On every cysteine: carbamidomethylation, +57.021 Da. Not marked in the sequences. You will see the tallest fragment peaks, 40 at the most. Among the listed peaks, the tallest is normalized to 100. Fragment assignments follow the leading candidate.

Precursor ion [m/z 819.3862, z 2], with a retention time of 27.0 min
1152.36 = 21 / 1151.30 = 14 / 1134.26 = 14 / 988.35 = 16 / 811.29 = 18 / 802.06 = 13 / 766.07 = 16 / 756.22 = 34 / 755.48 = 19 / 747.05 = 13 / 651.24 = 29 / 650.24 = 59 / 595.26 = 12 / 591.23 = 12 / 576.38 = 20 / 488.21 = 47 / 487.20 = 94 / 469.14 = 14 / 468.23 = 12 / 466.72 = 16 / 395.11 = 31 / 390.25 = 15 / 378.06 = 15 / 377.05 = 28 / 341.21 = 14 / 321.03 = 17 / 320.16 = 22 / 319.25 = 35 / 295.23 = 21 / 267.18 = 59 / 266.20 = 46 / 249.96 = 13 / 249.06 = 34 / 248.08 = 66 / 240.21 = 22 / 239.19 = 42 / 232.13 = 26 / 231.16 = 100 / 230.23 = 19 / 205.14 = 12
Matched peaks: y2 at 248.08, b2 at 266.20, y3 at 319.25, b3-H2O at 377.05, y4 at 390.25, b3 at 395.11, y5-H2O at 469.14, y5 at 487.20, b9^2+ at 576.38, b5 at 595.26, y6 at 650.24, y6 M+1 at 651.24, y13^2+ at 755.48, p-NH3^2+ at 811.29, b8 at 988.35, b9 at 1151.30
Peptide: KHEAEFMDYPAATK (0.99)
Chemical formula: C73H108N18O23S | Mass error: +1.4 ppm | Matched intensity: 46% | Source protein: 3'-5' exoribonuclease YhaM (yhaM, O07521) | Protein positions: 138-151 | Taxon: Bacillus subtilis | Measured neutral mass: 1636.758 Da

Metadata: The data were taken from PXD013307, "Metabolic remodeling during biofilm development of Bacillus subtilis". Taxon: Bacillus subtilis subsp. subtilis NCIB 3610 = ATCC 6051 = DSM 10. Sample conditions: strain: NCIB 3610; material: pellicle biofilm cells; time: 32 h. The protease here was trypsin. Fragmentation used: HCD. MS2 resolution: low (0.5 m/z tolerance).